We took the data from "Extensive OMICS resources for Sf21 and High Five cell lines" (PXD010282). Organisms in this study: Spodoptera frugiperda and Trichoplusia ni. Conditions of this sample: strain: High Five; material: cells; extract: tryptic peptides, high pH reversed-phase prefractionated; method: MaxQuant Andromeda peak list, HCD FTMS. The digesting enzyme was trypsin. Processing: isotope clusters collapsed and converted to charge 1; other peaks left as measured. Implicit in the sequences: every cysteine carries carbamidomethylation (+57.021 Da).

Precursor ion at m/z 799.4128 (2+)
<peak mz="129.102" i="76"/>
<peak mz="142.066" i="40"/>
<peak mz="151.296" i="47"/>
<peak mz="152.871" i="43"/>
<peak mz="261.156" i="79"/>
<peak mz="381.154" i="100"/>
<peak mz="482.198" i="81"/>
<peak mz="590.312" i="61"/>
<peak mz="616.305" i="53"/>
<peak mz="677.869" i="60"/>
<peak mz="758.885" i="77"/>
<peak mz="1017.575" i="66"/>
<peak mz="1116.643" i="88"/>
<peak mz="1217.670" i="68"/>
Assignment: NEHTVQSLVLDTNK
Confidence in the match: very likely, 90%
Also possible: none
Elemental formula: C67H112N20O25
Theoretical neutral mass: 1596.8107 Da
Precursor error: +0.2 ppm
Matched intensity: 72%
From protein: Eukaryotic translation initiation factor 4 gamma 3 isoform X1 (LOC113495640, A0A7E5VPR5)
Position in protein: 482-495
Taxon: Trichoplusia ni
Measured neutral mass: 1596.811 Da
Order not shown by the fragments: N1-E2, Q6-V9, L10-T12, N13-K14
Ions assigned: 381.154 (b3), 1116.643 (y10), 482.198 (b4), 261.156 (y2), 129.102 (y1-H2O), 1217.670 (y11), 1017.575 (y9), 590.312 (y5), 677.869 (y12²⁺)